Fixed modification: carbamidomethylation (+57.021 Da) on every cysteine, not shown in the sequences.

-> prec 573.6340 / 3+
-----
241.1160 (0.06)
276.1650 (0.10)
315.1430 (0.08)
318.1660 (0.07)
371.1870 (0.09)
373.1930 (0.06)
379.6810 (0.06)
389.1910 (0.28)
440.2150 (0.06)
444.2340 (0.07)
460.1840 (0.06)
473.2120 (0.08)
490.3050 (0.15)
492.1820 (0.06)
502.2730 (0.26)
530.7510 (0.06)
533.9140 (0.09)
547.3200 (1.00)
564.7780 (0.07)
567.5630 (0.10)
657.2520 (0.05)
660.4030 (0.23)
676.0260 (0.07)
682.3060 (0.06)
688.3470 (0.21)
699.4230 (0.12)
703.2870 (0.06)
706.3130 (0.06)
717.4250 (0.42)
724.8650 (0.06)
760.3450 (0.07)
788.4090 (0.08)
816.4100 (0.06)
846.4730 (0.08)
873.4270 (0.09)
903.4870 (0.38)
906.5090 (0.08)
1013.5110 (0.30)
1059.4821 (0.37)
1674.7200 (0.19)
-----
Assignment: KEMIWQGEGIGTLTR
Confidence: 70%
Also possible: KEMIWQGEGLGTLTR, 30%
I/L variants: identical fragment masses.
Peak identities, taking the likeliest candidate: 241.1160 b2-NH3; 276.1650 y2; 315.1430 internal WQ; 389.1910 b3; 490.3050 y4; 502.2730 b4; 547.3200 y5; 660.4030 y6; 688.3470 b5; 699.4230 y7-H2O; 717.4250 y7; 788.4090 a6; 816.4100 b6; 846.4730 y8; 873.4270 b7; 903.4870 y9; 1059.4821 b9

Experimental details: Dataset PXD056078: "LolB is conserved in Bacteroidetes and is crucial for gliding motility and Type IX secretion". Organism of origin: Flavobacterium johnsoniae. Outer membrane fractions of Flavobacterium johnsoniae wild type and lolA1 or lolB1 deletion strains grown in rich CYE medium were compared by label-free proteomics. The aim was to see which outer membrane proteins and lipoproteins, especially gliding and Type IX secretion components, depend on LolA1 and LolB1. enzyme=trypsin. Instrument = timsTOF Pro.